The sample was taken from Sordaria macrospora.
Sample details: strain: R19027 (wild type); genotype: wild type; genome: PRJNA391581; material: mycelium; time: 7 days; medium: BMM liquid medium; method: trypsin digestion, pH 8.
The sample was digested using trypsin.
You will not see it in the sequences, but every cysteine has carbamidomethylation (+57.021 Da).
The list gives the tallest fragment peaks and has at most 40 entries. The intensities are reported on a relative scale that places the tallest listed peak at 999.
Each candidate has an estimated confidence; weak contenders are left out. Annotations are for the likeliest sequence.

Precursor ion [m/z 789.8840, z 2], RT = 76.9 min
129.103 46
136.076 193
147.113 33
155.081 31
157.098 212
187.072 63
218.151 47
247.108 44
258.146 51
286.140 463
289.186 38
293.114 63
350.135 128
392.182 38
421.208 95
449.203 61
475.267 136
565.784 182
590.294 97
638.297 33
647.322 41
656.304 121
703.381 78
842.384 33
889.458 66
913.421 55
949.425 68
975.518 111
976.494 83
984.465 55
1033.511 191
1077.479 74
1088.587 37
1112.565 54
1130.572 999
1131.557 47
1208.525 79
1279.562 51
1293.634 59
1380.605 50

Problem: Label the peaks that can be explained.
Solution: 147.113 is y1 +K, 218.151 is y2 +A, 289.186 is y3 +A, 475.267 is y4 +W, 590.294 is y5 +D, 703.381 is y6 +L, 889.458 is y7 +W, 976.494 is y8 +S, 1033.511 is y9 +G, 1130.572 is y10 +P, 565.784 is y10++, 1293.634 is y11 +Y, 647.322 is y11++, 157.098 is b2 +VG, 286.140 is b3 +E, 449.203 is b4 +Y, 1112.565 is y10-H2O, 129.103 is a2, 258.146 is a3, 421.208 is a4, 155.081 is PG internal, 187.072 is GE internal, 293.114 is EY internal, 350.135 is GEY internal, 656.304 is PGSWLD internal, 136.076 is immonium Y

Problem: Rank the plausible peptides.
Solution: VGEYPGSWLDWAAK (confidence 0.99)

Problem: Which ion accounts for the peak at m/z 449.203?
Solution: Ion b4 is the peak at m/z 449.203: the first 4 residues (VGEY), charge 1+.

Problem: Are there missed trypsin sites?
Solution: Missed sites: 0.